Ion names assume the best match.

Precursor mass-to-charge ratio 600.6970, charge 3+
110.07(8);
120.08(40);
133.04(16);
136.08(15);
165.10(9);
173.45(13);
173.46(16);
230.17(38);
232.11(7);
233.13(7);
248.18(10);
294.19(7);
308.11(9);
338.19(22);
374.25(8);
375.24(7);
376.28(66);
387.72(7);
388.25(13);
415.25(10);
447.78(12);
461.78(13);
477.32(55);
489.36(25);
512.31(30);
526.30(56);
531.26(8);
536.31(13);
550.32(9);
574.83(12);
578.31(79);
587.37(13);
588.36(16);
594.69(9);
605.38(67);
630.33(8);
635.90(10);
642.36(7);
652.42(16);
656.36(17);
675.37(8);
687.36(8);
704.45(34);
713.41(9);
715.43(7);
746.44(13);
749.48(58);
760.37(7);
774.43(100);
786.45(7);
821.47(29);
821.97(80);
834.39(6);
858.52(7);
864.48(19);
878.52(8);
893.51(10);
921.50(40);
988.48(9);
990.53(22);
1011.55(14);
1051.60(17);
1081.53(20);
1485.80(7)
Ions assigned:
376.28: y1
489.36: y2
652.42: y3
749.48: y4
375.24: y4++
878.52: y5
388.25: b3++
461.78: b4++
1051.60: b5
526.30: b5++
574.83: b6++
656.36: b7++
594.69: prec-H2O+++
120.08: imm. F
136.08: imm. Y
230.17: cleaved tag
Hits:
#1 (+229.16)-K(+229.16)GMFEPYLK(+229.16), 99%
Chemical formula: C77[13C]12H141N14[15N]3O19S
Theoretical neutral mass: 1799.0624 Da
Precursor mass error: +3.8 ppm
Share of listed intensity explained: 31%
Backbone bonds with an ion: 6 of 8
Taxon: Homo sapiens
Measured neutral mass: 1799.069 Da
Residues the ladder does not order: K1-M3

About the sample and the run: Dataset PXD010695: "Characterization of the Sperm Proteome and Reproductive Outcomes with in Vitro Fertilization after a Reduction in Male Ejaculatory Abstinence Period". Origin (species): Homo sapiens. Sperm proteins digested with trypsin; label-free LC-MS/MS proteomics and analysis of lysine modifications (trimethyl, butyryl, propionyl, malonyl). The peptides result from digestion with trypsin. Setup: Orbitrap Fusion, HCD.